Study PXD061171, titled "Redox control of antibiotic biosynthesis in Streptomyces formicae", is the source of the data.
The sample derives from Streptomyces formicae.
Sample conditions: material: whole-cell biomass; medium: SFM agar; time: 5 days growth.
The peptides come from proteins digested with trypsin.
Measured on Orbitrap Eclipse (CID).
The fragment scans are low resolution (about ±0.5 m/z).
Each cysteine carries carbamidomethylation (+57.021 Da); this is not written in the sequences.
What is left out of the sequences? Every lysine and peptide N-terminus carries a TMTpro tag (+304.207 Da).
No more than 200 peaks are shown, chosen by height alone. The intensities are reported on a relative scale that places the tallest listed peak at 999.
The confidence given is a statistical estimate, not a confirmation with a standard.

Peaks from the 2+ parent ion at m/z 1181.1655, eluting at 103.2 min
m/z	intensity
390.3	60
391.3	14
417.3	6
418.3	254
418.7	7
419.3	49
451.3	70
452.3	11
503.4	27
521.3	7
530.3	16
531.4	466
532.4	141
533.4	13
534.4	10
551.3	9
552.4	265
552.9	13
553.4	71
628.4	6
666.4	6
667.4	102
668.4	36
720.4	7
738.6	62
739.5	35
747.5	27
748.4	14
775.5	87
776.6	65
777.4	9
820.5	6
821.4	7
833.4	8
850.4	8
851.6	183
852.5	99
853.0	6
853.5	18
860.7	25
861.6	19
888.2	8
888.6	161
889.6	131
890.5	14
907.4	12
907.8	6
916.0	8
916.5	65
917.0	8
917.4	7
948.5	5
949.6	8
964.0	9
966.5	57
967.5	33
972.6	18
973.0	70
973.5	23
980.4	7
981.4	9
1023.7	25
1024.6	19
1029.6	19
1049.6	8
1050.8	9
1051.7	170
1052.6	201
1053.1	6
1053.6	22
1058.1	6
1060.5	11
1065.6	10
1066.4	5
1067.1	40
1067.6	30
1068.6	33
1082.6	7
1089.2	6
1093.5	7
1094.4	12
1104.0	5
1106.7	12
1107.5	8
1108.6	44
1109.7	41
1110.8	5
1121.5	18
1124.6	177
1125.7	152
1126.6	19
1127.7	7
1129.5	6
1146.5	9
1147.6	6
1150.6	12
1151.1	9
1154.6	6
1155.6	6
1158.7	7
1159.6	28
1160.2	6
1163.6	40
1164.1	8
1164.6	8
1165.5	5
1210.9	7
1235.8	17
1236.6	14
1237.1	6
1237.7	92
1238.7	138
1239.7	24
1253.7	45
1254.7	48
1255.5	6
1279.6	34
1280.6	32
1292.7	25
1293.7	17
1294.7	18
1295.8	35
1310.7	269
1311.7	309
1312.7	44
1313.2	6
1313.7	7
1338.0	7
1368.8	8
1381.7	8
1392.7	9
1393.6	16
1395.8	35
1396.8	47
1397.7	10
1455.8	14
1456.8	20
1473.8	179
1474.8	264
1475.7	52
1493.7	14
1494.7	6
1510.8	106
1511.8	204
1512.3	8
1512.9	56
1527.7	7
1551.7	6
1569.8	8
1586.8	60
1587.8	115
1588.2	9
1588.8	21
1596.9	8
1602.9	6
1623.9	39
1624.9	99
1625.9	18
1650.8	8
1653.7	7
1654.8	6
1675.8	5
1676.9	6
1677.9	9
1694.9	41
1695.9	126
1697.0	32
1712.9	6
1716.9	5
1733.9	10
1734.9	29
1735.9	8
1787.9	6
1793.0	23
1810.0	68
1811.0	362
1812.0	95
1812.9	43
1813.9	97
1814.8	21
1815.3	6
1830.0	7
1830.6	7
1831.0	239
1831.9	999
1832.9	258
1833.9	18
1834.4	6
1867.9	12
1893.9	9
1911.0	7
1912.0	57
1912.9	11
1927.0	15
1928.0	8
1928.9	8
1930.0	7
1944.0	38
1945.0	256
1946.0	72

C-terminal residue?
Lysine, symbol K.

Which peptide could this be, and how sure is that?
LLPFLYGEGTDLADTK
Confidence: high, 99%

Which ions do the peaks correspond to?
390.3: a1 | 418.3: b1 | 451.3: y1 | 452.3: y1 isotope | 503.4: a2 | 531.4: b2 | 532.4: b2 isotope | 552.4: y2 | 667.4: y3 | 668.4: y3 isotope | 738.6: y4 | 739.5: y4 isotope | 747.5: a4 | 775.5: b4 | 851.6: y5 | 852.5: y5 isotope | 860.7: a5 | 888.6: b5 | 966.5: y6 | 967.5: y6 isotope | 1023.7: a6 | 1051.7: b6 | 1067.6: y7 | 1108.6: b7 | 1124.6: y8 | 1125.7: y8 isotope | 1237.7: b8 | 1253.7: y9 | 1292.7: y10-H2O | 1310.7: y10 | 1395.8: b10 | 1456.8: y11-NH3 | 1473.8: y11 | 1510.8: b11 | 1586.8: y12 | 1623.9: b12 | 1694.9: b13 | 1793.0: b14-NH3 | 1810.0: b14 | 1813.9: y14-NH3 | 1814.8: y14-NH3 isotope | 1831.0: y14 | 1944.0: y15

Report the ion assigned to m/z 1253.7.
The peak at m/z 1253.7 belongs to y9, i.e. the last 9 residues (EGTDLADTK), charge 1+.